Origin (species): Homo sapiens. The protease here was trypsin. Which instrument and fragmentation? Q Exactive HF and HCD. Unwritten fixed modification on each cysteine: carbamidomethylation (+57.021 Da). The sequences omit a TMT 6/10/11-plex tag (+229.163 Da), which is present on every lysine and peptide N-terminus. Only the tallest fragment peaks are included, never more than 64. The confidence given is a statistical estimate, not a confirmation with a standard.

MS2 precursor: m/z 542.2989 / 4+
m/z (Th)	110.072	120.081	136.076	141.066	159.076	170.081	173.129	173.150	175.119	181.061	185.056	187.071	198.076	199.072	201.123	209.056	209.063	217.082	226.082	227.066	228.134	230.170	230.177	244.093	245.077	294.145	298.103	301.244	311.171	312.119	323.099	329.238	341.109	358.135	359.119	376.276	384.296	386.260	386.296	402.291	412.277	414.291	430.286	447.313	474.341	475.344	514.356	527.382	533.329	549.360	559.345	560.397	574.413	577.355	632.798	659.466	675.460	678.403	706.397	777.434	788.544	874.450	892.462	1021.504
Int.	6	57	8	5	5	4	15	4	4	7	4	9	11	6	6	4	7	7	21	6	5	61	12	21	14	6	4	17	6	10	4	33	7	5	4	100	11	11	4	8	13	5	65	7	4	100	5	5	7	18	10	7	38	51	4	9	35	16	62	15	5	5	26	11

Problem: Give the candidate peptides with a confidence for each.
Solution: VTFEADENENITVVK
Confidence: 99%
Also possible: none

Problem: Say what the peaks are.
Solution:
immonium F: 120.081
int AD-CO: 159.076
int TV-CO: 173.129
int AD: 187.071
int TV: 201.123
int DE-CO: 217.082
int EN-H2O: 226.082
int DE-H2O: 227.066
int NI: 228.134
whole tag: 230.170
int EN: 244.093
int DE: 245.077
a1: 301.244
b1: 329.238
int DEN-H2O: 341.109
int NEN: 358.135
int DEN: 359.119
y1: 376.276
y5-NH3^2: 386.260
a2: 402.291
b2-H2O: 412.277
b2: 430.286
y2: 475.344
a3: 549.360
b3-H2O: 559.345
y3: 574.413
b3: 577.355
y4: 675.460
a4: 678.403
b4: 706.397
b5: 777.434
y5: 788.544
b6-H2O: 874.450
b6: 892.462
b7: 1021.504

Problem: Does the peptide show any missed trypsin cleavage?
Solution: Missed sites: 0.

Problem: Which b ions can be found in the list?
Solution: b1, b2, b3, b4, b5, b6 and b7.

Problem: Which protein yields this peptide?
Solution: MICOS complex subunit MIC19 (CHCHD3, Q9NX63), residues 10 to 24.